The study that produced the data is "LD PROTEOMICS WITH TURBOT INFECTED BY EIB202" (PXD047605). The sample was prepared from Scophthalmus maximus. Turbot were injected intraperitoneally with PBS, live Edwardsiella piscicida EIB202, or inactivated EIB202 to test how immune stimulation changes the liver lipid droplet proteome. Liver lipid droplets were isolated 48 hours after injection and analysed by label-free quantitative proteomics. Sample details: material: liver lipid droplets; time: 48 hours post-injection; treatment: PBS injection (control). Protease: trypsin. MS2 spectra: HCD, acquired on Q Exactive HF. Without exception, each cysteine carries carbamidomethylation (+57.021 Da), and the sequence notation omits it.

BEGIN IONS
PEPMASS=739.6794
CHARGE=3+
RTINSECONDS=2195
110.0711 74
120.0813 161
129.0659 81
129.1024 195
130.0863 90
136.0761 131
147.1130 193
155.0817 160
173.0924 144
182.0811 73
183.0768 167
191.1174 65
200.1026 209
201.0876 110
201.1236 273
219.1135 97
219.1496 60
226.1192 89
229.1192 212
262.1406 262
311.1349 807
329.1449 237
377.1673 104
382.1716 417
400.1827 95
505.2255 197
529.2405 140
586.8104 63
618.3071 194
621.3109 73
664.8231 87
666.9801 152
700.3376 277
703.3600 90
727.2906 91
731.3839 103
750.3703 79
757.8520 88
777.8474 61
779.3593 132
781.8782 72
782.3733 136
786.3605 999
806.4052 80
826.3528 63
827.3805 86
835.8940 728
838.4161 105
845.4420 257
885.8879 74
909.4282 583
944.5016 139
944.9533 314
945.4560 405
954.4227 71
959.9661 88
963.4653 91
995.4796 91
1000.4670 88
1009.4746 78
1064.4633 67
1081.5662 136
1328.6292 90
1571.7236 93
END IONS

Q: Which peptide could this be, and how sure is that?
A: EAQAFVGDASCHVNILQDDK
Confidence in the match: 0.99
Close rivals: n/a

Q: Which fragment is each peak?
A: [(110.0711, "imm H"), (120.0813, "imm F"), (129.1024, "y1-H2O"), (130.0863, "y1-NH3"), (147.1130, "y1"), (173.0924, "a2"), (183.0768, "b2-H2O"), (191.1174, "AF-CO internal"), (200.1026, "AQ internal"), (201.0876, "b2"), (219.1135, "AF internal"), (262.1406, "y2"), (311.1349, "b3-H2O"), (329.1449, "b3"), (377.1673, "y3"), (382.1716, "b4-H2O"), (400.1827, "b4"), (505.2255, "y4"), (529.2405, "b5-H2O"), (618.3071, "y5"), (664.8231, "y11 2+"), (700.3376, "y12 2+"), (757.8520, "y13 2+"), (777.8474, "y14-NH3 2+"), (786.3605, "y14 2+"), (827.3805, "y15-NH3 2+"), (835.8940, "y15 2+"), (845.4420, "y7"), (909.4282, "y16 2+"), (944.5016, "y8"), (944.9533, "y17 2+"), (945.4560, "y17 2+ isotope"), (1000.4670, "y18-NH3 2+"), (1081.5662, "y9"), (1328.6292, "y11"), (1571.7236, "y14")]